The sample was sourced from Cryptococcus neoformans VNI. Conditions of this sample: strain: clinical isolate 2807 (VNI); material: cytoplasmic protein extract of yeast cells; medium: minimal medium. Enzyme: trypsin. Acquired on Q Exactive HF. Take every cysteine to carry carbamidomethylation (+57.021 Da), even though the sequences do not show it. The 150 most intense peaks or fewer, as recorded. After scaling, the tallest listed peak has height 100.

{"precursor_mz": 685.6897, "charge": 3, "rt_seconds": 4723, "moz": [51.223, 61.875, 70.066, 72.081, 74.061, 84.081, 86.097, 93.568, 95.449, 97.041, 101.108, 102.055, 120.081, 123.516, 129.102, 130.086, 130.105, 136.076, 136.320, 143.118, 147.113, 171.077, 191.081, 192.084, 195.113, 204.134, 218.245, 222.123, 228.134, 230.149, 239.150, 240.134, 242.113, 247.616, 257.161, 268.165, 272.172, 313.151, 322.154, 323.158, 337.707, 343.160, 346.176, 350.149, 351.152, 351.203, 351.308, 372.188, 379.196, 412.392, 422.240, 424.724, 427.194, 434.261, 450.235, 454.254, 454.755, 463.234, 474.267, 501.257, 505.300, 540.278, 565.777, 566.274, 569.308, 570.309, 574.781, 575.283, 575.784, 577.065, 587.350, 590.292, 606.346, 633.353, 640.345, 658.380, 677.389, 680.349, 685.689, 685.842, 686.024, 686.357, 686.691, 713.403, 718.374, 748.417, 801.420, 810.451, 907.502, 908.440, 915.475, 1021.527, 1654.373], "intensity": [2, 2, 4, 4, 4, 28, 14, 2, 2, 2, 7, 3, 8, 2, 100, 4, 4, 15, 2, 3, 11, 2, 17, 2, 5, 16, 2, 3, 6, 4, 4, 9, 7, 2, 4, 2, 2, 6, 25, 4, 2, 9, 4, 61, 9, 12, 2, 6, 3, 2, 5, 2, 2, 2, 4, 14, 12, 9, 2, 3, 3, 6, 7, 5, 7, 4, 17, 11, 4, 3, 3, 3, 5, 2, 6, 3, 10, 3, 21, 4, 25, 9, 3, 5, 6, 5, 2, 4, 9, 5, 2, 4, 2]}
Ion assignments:
- y1, 147.11
- y1^2, 74.06
- y2, 204.13
- y3, 351.20
- y4, 422.24
- y5, 569.31
- y6, 640.35
- y8, 810.45
- y9, 907.50
- y9^2, 454.25
- y12^2, 633.35
- b2, 257.16
- b3, 372.19
- b5, 590.29
- b10^2, 574.78
- y1-H2O, 129.10
- y1-NH3, 130.09
- b2-H2O, 239.15
- b2-NH3, 240.13
- b2-H2O^2, 120.08
- b9-H2O^2, 501.26
- b10-H2O^2, 565.78
- a1, 101.11
- p^3, 685.69
- int(PGL), 268.17
- imm(P), 70.07
- imm(K-NH3), 84.08
- imm(L/I), 86.10
- imm(E), 102.06
- y1-H2O+i, 130.11
- y9^2+i, 454.76
- b10-H2O^2+i, 566.27
- y5+i, 570.31
- b10^2+i, 575.28
- b10^2+2i, 575.78
- p^3+i, 686.02
- p^3+2i, 686.36
- p^3+3i, 686.69
Possible identities:
- KQDFAEATKEPGLAFAFGK (prob. 99%)
Mods: none | Elemental formula: C95H143N23O28 | Error: -0.0 ppm | Bonds covered: 12 of 18 | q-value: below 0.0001 | Observed mass: 2054.047 Da
Probable second peptide in the scan: YWLCAATASSIK/2 at m/z 685.84, with b2 350.15, y4 434.26, b3 463.23, y5 505.30, y6 606.35, y8 748.42